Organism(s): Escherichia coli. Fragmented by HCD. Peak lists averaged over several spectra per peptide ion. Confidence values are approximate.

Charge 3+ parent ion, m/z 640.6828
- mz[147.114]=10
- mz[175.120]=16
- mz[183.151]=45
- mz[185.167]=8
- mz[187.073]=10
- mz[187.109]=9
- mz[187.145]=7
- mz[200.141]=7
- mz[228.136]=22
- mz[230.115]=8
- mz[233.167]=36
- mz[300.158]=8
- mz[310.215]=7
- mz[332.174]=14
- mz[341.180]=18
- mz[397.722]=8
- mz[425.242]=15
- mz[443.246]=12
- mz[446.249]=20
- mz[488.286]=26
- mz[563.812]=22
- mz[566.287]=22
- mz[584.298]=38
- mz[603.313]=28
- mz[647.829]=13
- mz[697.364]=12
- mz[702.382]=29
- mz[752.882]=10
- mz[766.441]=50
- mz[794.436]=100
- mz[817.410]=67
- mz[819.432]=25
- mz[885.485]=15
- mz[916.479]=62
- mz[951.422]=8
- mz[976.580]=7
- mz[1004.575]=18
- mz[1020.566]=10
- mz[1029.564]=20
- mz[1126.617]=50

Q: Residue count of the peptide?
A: Number of residues: 17.

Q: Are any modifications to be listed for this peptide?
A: Nope.

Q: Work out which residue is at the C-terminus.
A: R (arginine).

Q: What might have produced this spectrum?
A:
1. RWPGSPLPLVDVDALER [99%]

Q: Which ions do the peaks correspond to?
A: y1 (175.120); int(DA) (187.073); int(DAL) (300.158); int(PLV) (310.215); b6-H2O²⁺ (332.174); b6²⁺ (341.180); b7²⁺ (397.722); int(PLVD) (425.242); b8²⁺ (446.249); y4 (488.286); y10²⁺ (563.812); b5-H2O (566.287); b5 (584.298); y5 (603.313); y6 (702.382); a7 (766.441); b7 (794.436); y7 (817.410); y8 (916.479); a9 (976.580); b9 (1004.575); y9 (1029.564); y10 (1126.617)

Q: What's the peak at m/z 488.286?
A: Ion y4 is the peak at m/z 488.286: the last 4 residues (ALER), charge 1+.

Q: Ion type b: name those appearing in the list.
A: b5, b6, b7, b8 and b9.

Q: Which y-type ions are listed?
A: y1, y4, y5, y6, y7, y8, y9 and y10.

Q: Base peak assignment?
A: mz=794.436; ion=b7; description=the first 7 residues (RWPGSPL), charge 1+